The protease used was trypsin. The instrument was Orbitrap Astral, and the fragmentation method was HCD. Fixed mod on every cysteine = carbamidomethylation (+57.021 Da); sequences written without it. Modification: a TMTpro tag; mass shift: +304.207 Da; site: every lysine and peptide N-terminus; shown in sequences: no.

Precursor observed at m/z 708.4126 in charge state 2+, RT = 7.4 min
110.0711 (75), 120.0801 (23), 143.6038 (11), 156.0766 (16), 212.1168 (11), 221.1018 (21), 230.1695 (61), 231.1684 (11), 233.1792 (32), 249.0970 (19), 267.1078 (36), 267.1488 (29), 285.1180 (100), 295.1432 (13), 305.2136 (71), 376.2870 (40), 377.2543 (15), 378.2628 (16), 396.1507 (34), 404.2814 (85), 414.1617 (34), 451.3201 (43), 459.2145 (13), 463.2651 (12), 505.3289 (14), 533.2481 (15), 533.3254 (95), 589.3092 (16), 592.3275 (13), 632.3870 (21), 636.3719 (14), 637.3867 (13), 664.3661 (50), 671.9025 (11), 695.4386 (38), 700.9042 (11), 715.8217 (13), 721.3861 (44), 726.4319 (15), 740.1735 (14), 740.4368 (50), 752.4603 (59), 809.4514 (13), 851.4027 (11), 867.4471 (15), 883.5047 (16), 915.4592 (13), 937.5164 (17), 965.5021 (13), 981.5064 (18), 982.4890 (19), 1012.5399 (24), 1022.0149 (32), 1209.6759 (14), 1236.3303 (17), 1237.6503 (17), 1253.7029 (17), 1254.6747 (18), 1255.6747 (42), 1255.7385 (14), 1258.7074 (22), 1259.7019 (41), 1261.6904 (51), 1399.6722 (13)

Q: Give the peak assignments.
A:
y(1)	451.3201
y(3)	695.4386
y(4)	752.4603
y(5)	883.5047
y(6)	1012.5399
b(1)	404.2814
b(2)	533.3254
b(3)	664.3661
b(4)	721.3861
b(6)	965.5021
a(1)	376.2870
a(2)	505.3289
a(3)	636.3719
a(6)	937.5164
imm. F	120.0801
whole tag	305.2136

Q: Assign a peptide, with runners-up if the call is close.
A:
1) VEMGPFK (confidence 95%)

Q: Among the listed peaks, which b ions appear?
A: b1, b2, b3, b4 and b6.

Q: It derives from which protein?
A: Cullin-associated NEDD8-dissociated protein 2 (CAND2, O75155), residues 1071 to 1077; number of other genes with the same peptide: 1.

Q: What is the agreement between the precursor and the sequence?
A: Expected m/z 708.4143; deviation -2.3 ppm.